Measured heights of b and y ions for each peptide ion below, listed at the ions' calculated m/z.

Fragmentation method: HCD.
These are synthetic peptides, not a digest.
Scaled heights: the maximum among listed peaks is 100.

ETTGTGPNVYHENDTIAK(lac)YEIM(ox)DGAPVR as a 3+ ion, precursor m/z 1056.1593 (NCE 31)
175.119/31(y1)  186.124/1(y3++)  231.098/17(b2)  274.187/5(y2)  332.145/3(b3)  371.240/100(y3)
381.184/28(y7++)  389.167/8(b4)  490.214/4(b5)  499.299/47(y5)  614.326/30(y6)  643.786/4(b12++)
644.289/6(b7)  683.837/6(y11++)  761.361/66(y7)  775.898/2(y13++)  874.445/70(y8)  900.905/4(b17++)
1003.488/59(y9)  1005.478/19(y17++)  1020.463/4(b10)  1155.539/4(y19++)  1166.551/66(y10)  1286.565/2(b12)
1310.621/20(y22++)  1339.132/24(y23++)  1366.667/6(y11)  1418.166/4(y25++)  1437.704/14(y12)  1468.690/6(y26++)
1550.788/8(y13)  1616.682/6(b15)  1729.766/12(b16)  1800.803/23(b17)

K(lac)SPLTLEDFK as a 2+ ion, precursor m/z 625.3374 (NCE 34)
147.113/24(y1)  288.155/27(b2)  294.181/36(y2)  326.171/26(y5++)  385.208/6(b3)  409.208/9(y3)
481.763/14(y8++)  498.292/2(b4)  538.251/15(y4)  599.340/5(b5)  651.335/22(y5)  752.383/47(y6)
865.467/19(y7)  962.519/100(y8)  1049.551/17(y9)

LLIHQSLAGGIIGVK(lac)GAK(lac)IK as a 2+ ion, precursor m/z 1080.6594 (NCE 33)
147.113/22(y1)  227.175/41(b2)  260.197/29(y2)  340.259/6(b3)  460.313/69(y3)  477.318/56(b4)
495.790/5(b10++)  531.350/25(y4)  552.332/4(b11++)  588.372/85(y5)  605.377/49(b5)  614.387/8(y11++)
692.409/47(b6)  788.488/100(y6)  805.493/23(b7)  876.530/28(b8)  887.556/16(y7)  911.033/14(y17++)
933.552/12(b9)  944.578/82(y8)  990.573/47(b10)  1007.607/2(b19++)  1057.662/48(y9)  1103.657/43(b11)
1170.746/9(y10)  1216.741/25(b12)  1227.767/17(y11)  1273.763/19(b13)  1284.789/46(y12)  1355.826/48(y13)
1372.831/19(b14)  1468.910/17(y14)  1555.942/39(y15)  1572.947/9(b15)  1629.969/3(b16)  1684.000/18(y16)
1701.006/7(b17)  1821.059/7(y17)